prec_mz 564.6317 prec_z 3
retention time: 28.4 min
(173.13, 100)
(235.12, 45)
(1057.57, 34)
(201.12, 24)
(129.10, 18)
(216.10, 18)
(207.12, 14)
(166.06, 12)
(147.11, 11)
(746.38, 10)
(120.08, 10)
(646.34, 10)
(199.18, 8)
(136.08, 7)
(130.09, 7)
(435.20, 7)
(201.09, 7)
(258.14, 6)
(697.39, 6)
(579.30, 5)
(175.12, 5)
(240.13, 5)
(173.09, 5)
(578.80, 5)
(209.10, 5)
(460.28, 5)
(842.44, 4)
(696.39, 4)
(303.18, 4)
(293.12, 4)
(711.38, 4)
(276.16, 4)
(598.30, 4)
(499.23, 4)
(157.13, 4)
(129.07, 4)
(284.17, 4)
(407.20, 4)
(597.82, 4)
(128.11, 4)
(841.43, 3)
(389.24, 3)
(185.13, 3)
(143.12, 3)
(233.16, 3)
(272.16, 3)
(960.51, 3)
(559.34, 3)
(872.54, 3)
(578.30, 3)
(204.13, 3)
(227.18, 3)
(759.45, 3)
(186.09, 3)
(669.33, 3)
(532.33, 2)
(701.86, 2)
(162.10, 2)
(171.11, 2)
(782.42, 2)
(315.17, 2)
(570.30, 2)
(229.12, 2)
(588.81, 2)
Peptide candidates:
- SLAEPHPSWQVALEK 0.99
Modified residues: none | Intensity explained: 69% | Bond coverage: 11 of 14 | Taxon: Aliivibrio salmonicida | Observed mass: 1690.873 Da
Fragment matches: 129.10 (y1-H2O), 130.09 (y1-NH3), 143.12 (int VA-CO), 147.11 (y1), 157.13 (int LA-CO), 171.11 (int VA), 173.09 (int AE-CO), 173.13 (a2), 185.13 (int LA), 201.09 (int AE), 201.12 (b2), 207.12 (int PH-CO), 235.12 (int PH), 258.14 (y2-H2O), 272.16 (b3), 276.16 (y2), 389.24 (y3), 435.20 (int AEPH), 460.28 (y4), 499.23 (int PSWQ), 559.34 (y5), 588.81 (y10-H2O^2+), 597.82 (y10^2+), 598.30 (int PSWQV), 646.34 (y11^2+), 669.33 (int PSWQVA), 701.86 (y12-H2O^2+), 746.38 (y13^2+), 960.51 (y8), 1057.57 (y9)

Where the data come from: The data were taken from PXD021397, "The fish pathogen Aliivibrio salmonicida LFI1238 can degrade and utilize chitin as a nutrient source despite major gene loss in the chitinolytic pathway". Source organism: Aliivibrio salmonicida LFI1238. Experimental condition: strain: LFI1238; medium: minimal medium with 1% beta-chitin as sole carbon source; time: mid-exponential phase. Digested with trypsin. Instrument and fragmentation method: Q Exactive, HCD.